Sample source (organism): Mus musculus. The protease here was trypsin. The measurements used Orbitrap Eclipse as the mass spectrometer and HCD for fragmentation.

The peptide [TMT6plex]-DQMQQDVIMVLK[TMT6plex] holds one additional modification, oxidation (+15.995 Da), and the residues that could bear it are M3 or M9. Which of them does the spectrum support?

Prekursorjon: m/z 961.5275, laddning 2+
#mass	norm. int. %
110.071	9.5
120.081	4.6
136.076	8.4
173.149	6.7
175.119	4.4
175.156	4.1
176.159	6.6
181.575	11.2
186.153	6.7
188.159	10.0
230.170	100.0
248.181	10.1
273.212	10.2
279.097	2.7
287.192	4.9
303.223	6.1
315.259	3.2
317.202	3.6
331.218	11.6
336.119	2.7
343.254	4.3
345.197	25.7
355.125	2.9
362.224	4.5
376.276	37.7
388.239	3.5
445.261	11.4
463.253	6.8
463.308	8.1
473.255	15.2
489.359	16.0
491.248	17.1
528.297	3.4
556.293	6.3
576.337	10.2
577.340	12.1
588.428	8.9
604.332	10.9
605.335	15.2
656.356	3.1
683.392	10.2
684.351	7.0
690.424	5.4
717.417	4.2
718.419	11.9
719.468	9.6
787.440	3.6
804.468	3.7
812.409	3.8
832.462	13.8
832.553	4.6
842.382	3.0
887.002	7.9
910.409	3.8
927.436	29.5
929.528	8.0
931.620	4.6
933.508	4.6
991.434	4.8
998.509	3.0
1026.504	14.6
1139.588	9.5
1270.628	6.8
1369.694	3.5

Site assignment: M3 ([TMT6plex]-DQM[Oxidation]QQDVIMVLK[TMT6plex]). Supporting ion data: y4 at 719.468, y6 at 931.620 and b6 at 991.434. Fit: M3, not M9.

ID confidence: secure
Ions assigned: 376.276 y1; 489.359 y2; 588.428 y3; 719.468 y4; 832.553 y5; 931.620 y6; 345.197 b1; 473.255 b2; 991.434 b6; 556.293 b3-CH4SO; 684.351 b4-CH4SO; 812.409 b5-CH4SO; 927.436 b6-CH4SO; 1026.504 b7-CH4SO; 1139.588 b8-CH4SO; 1270.628 b9-CH4SO; 1369.694 b10-CH4SO; 317.202 a1; 445.261 a2; 929.528 p-CH4SO^2+; 230.170 cleaved tag